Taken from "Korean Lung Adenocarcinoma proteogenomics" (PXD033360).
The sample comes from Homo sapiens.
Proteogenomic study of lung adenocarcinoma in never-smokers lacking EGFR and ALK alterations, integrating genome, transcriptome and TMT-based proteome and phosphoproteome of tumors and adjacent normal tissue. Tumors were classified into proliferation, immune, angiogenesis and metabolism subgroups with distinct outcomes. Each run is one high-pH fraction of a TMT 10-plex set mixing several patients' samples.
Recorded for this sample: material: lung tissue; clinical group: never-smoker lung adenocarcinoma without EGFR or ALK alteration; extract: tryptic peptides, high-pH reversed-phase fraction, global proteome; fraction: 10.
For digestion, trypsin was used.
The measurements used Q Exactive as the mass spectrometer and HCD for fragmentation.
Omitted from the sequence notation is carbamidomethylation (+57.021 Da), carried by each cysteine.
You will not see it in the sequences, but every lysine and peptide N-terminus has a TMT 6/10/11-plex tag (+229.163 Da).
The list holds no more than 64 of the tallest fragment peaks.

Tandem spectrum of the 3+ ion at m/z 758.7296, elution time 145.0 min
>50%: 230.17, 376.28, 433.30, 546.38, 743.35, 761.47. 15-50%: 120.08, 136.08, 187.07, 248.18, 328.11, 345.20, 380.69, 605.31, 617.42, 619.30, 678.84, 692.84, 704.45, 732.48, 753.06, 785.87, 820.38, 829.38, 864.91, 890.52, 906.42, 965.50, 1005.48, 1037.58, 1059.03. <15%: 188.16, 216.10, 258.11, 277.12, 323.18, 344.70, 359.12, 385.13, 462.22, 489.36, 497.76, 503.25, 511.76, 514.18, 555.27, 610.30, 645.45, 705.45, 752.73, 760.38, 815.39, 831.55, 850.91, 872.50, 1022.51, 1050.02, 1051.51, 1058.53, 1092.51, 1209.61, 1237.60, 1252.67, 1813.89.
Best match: DSGRDYVSQFEGSALGK
Certainty: near certain, 99%
Other candidates: -
PTMs: only the fixed ones; Monoisotopic mass: 2273.1694 Da; Bonds covered: 14 of 16; Measured neutral mass: 2273.167 Da; Order not fixed by the main ion series: S2-R4
Interpreted peaks: immonium F (120.08); immonium Y (136.08); internal EG (187.07); internal SQ (216.10); whole tag (230.17); internal FE (277.12); b_4++ (323.18); b_1 (345.20); y_1 (376.28); b_5++ (380.69); y_2 (433.30); b_6++ (462.22); b_7-NH3++ (503.25); b_7++ (511.76); y_3 (546.38); b_8++ (555.27); b_9-H2O++ (610.30); y_4 (617.42); b_9++ (619.30); b_10++ (692.84); y_5 (704.45); b_5-NH3 (743.35); precursor-H2O+++ (752.73); precursor-NH3+++ (753.06); b_5 (760.38); y_6 (761.47); b_12++ (785.87); b_13-H2O++ (820.38); b_13++ (829.38); b_14++ (864.91); y_7-H2O (872.50); y_7 (890.52); b_6-NH3 (906.42); y_16++ (965.50); b_7-NH3 (1005.48); b_7 (1022.51); y_8 (1037.58); b_8-NH3 (1092.51); a_9 (1209.61); b_9 (1237.60); y_10 (1252.67)